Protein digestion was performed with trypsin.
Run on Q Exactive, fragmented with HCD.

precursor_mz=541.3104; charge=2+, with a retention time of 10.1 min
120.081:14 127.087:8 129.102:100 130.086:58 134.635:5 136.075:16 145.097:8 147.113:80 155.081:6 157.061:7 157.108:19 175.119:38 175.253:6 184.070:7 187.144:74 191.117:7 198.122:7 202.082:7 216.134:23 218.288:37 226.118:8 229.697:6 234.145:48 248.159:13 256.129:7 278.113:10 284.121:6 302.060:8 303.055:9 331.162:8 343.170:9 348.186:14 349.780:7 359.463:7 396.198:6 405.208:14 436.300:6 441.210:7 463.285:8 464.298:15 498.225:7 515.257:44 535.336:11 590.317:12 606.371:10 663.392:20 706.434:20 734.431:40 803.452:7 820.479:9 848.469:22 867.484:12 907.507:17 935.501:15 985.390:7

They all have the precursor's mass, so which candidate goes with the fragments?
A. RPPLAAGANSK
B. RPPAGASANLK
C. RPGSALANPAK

A

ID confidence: very strong
Assignments: 129.10 y1-H2O, 130.09 y1-NH3, 147.11 y1, 216.13 y2-H2O, 234.15 y2, 331.16 y3-NH3, 348.19 y3, 436.30 a4, 464.30 b4, 535.34 b5, 606.37 b6, 663.39 b7, 706.43 a8, 734.43 b8, 820.48 a9, 848.47 b9, 907.51 y10-H2O, 935.50 b10